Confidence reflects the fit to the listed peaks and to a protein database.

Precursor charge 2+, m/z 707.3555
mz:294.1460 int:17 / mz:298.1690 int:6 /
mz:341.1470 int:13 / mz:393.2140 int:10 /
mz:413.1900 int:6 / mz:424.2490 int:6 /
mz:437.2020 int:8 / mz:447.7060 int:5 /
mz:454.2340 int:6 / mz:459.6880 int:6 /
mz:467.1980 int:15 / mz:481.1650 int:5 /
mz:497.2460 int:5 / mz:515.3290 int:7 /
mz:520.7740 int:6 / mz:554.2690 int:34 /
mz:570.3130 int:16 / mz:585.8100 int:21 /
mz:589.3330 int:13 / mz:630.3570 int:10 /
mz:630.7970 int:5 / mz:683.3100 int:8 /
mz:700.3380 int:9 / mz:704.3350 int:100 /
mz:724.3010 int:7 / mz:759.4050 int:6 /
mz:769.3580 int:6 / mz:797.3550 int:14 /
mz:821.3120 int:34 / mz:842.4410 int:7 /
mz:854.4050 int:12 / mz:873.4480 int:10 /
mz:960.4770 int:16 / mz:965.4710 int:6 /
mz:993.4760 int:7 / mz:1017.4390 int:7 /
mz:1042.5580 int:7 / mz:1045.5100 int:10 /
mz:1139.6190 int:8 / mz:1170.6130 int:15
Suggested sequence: NEPLSNEDRNLL (secure)
Theoretical neutral mass: 1412.6896 Da
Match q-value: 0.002
Species: Camelus dromedarius
Neutral mass: 1412.696 Da
Order not shown by the fragments: N1-E2, R9-L12
Explained peaks:
585.8100  y10²⁺
960.4770  y8
1170.6130  y10
341.1470  b3
873.4480  y7
630.3570  y5
437.2020  b4-NH3
515.3290  y4
759.4050  y6
454.2340  b4

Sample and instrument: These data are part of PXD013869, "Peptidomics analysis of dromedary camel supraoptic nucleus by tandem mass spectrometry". This sample is of Camelus dromedarius origin. Prep note: protease digestion skipped. Instrument: impact HD.